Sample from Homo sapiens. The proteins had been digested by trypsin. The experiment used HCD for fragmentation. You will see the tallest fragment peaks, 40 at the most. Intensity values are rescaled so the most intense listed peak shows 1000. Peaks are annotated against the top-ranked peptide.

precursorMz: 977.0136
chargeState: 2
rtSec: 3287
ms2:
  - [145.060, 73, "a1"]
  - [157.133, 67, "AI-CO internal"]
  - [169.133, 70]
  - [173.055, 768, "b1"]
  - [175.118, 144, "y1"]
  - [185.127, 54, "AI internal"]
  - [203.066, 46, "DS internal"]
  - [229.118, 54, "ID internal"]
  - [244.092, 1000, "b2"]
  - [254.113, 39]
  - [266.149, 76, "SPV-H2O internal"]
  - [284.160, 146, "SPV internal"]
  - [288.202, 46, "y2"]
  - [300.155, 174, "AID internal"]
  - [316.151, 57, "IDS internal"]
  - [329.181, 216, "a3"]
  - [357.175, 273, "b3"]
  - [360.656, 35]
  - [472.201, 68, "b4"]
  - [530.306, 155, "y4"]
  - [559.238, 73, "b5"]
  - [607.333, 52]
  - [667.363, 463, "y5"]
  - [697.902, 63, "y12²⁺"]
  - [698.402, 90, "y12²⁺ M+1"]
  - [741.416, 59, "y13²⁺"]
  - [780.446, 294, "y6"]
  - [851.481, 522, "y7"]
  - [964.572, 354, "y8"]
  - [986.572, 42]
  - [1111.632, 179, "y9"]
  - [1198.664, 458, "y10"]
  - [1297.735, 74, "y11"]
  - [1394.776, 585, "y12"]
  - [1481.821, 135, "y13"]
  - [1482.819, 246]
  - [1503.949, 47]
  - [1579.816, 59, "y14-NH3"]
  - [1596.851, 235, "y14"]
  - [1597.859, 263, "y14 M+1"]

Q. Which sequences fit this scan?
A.
1) [+43.0058]-EAIDSPVSFLALHNQIR (prob. 0.99)